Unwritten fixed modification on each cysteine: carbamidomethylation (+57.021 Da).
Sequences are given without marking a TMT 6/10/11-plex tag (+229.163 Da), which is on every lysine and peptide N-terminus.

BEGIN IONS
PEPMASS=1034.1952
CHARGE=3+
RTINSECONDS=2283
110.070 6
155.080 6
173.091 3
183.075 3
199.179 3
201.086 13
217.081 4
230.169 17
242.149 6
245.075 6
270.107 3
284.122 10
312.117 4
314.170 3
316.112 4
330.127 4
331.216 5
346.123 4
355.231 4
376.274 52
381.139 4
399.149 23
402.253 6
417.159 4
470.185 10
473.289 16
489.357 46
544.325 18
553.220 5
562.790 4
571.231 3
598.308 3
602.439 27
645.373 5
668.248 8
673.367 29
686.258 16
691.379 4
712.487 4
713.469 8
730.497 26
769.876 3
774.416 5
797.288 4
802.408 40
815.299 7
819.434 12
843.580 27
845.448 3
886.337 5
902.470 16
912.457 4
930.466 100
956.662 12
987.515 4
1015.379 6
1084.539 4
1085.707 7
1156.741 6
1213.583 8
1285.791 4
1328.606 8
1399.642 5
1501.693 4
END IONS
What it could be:
1. TAAAEEQPGEDATDEAEAEIIQLLK (confidence 0.99)
Modifications: only the fixed ones; Elemental formula: C127[13C]8H220N30[15N]2O50; Monoisotopic mass: 3099.5865 Da; Error: -7.3 ppm; Share of listed intensity explained: 85%; Cleavages seen: 20 of 24; Order not fixed by the main ion series: P8-G9, T13-A16
Peak assignments:
155.080	internal PG
173.091	internal AT
183.075	internal AE-18
201.086	internal AE
217.081	internal TD
230.169	cleaved tag
242.149	internal IQ
245.075	internal ED
284.122	internal PGE
312.117	internal AEE-18
314.170	internal AEI
316.112	internal EDA
330.127	internal AEE
331.216	b1
346.123	internal TDE
355.231	internal IIQ
376.274	y1
399.149	internal PGED
402.253	b2
417.159	internal EDAT
470.185	internal PGEDA
473.289	b3
489.357	y2
544.325	b4
571.231	internal PGEDAT
602.439	y3
645.373	a5
673.367	b5
712.487	y4-18
713.469	y4-17
730.497	y4
774.416	a6
802.408	b6
843.580	y5
902.470	a7
912.457	b7-18
930.466	b7
956.662	y6
1084.539	b9
1085.707	y7
1156.741	y8
1213.583	b10
1285.791	y9
1328.606	b11
1399.642	b12

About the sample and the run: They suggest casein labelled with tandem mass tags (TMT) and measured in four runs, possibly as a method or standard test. The protease here was trypsin. These are HCD spectra.